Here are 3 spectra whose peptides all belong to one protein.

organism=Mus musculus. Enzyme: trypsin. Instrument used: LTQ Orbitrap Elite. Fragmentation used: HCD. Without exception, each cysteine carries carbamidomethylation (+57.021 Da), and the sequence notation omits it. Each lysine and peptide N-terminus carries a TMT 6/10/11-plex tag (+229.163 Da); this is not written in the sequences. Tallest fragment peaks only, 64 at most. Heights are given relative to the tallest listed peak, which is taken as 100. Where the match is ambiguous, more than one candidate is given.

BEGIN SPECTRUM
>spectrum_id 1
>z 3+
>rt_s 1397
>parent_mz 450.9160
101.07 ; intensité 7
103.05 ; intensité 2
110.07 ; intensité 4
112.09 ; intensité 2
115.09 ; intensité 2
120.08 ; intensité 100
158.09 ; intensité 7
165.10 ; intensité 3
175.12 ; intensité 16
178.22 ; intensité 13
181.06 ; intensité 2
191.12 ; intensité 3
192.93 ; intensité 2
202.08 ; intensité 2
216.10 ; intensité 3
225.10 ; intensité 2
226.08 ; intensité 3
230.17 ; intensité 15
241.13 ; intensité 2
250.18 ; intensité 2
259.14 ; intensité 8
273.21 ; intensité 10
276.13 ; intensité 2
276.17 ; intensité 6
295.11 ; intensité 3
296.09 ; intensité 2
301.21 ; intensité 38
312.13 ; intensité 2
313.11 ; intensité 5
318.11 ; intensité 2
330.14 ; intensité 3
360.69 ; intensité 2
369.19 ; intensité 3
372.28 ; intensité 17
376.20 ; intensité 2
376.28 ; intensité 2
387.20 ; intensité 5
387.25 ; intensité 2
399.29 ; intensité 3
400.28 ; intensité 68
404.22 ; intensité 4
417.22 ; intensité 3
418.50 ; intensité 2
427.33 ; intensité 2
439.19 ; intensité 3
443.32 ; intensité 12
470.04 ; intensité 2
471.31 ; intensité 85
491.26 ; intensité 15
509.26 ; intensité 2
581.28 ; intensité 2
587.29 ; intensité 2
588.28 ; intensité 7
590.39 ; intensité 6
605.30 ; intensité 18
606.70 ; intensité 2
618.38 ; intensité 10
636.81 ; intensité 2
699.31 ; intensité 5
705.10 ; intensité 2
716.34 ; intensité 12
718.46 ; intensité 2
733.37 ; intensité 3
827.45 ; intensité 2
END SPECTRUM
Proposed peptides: {"AVAFQNSQTR": "99%"}
Fragment ions: 175.12 is y(1), 276.17 is y(2), 404.22 is y(3), 491.26 is y(4), 605.30 is y(5), 301.21 is b(1), 400.28 is b(2), 471.31 is b(3), 618.38 is b(4), 158.09 is y(1)-NH3, 259.14 is y(2)-NH3, 387.20 is y(3)-NH3, 587.29 is y(5)-H2O, 588.28 is y(5)-NH3, 716.34 is y(6)-NH3, 273.21 is a(1), 372.28 is a(2), 443.32 is a(3), 590.39 is a(4), 202.08 is internal-NS, 216.10 is internal-SQ, 276.13 is internal-FQ, 312.13 is internal-QNS-H2O, 330.14 is internal-QNS, 101.07 is imm Q, 112.09 is imm R-NH3, 120.08 is imm F, 230.17 is intact tag

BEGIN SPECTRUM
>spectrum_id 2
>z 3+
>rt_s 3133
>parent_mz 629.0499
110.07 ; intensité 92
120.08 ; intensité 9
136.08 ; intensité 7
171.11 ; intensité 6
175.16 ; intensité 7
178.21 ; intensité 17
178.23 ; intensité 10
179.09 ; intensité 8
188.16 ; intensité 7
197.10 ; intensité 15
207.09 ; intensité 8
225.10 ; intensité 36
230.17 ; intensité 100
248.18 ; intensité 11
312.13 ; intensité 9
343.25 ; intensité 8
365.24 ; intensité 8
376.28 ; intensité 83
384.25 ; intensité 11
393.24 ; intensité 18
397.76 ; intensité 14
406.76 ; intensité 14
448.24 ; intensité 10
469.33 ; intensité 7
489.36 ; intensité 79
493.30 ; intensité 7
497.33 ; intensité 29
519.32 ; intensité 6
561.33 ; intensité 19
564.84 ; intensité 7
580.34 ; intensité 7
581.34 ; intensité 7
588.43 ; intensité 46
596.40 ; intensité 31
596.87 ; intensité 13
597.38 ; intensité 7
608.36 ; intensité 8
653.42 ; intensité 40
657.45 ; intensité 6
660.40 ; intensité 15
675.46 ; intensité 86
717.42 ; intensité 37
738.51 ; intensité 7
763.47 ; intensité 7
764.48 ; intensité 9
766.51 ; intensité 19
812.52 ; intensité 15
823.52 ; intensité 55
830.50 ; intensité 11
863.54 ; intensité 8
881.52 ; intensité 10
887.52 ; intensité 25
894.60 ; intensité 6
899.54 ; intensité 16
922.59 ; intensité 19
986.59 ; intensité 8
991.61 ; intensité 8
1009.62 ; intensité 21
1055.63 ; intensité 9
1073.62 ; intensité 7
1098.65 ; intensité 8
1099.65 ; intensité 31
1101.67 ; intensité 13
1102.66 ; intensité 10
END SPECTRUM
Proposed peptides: {"M[+15.9949]ALVGLGVSHSVLK": "99%"}
Fragment ions: 376.28 is y(1), 489.36 is y(2), 588.43 is y(3), 675.46 is y(4), 812.52 is y(5), 406.76 is y(5)++, 1055.63 is y(8), 448.24 is b(2), 561.33 is b(3), 660.40 is b(4), 717.42 is b(5), 830.50 is b(6), 887.52 is b(7), 986.59 is b(8), 1073.62 is b(9), 657.45 is y(4)-H2O, 397.76 is y(5)-H2O++, 519.32 is y(8)-H2O++, 384.25 is b(2)-CH4SO, 497.33 is b(3)-CH4SO, 596.40 is b(4)-CH4SO, 653.42 is b(5)-CH4SO, 823.52 is b(7)-CH4SO, 922.59 is b(8)-CH4SO, 1009.62 is b(9)-CH4SO, 171.11 is internal-GL, 197.10 is internal-SH-CO, 207.09 is internal-SH-H2O, 225.10 is internal-SH, 312.13 is internal-SHS, 110.07 is imm H, 230.17 is intact tag

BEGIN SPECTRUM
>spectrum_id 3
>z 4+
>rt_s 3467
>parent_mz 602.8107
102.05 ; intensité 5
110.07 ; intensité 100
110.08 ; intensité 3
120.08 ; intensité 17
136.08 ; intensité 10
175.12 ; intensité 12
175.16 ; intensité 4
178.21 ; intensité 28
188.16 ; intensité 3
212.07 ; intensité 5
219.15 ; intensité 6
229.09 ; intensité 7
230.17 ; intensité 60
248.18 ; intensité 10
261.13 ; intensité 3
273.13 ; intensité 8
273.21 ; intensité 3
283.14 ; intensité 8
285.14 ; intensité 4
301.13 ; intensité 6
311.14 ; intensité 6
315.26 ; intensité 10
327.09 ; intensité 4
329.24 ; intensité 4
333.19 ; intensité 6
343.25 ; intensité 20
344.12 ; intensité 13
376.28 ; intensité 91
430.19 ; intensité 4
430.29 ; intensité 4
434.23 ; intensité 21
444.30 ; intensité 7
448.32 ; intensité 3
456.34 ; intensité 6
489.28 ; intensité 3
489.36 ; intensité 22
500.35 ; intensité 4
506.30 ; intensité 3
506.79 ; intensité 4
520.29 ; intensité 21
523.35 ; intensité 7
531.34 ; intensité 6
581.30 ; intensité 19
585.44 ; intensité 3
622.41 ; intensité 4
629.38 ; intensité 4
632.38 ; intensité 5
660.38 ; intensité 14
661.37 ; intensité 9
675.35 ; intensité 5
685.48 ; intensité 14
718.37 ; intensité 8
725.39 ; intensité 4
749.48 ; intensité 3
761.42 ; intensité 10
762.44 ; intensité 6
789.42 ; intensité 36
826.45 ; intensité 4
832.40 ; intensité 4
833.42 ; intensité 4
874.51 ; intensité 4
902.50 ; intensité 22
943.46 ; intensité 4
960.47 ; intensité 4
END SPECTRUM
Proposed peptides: {"ITSEELHYFVQNHFTSAR": "99%"}
Fragment ions: 175.12 is y(1), 333.19 is y(3), 434.23 is y(4), 581.30 is y(5), 718.37 is y(6), 832.40 is y(7), 960.47 is y(8), 343.25 is b(1), 444.30 is b(2), 531.34 is b(3), 660.38 is b(4), 789.42 is b(5), 902.50 is b(6), 520.29 is b(7)++, 675.35 is b(9)++, 315.26 is a(1), 632.38 is a(4), 761.42 is a(5), 874.51 is a(6), 273.13 is internal-HY-CO, 283.14 is internal-YF-CO, 285.14 is internal-HF, 301.13 is internal-HY, 311.14 is internal-YF, 102.05 is imm E, 110.07 is imm H, 120.08 is imm F, 136.08 is imm Y, 230.17 is intact tag

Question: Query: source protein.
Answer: Cytochrome b-c1 complex subunit 2, mitochondrial (Uqcrc2, Q9DB77).

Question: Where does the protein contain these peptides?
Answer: AVAFQNSQTR (163-172), ITSEELHYFVQNHFTSAR (200-217), MALVGLGVSHSVLK (218-231).

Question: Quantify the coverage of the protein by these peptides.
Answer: The peptides include 42 of the 453 residues of the protein (9%).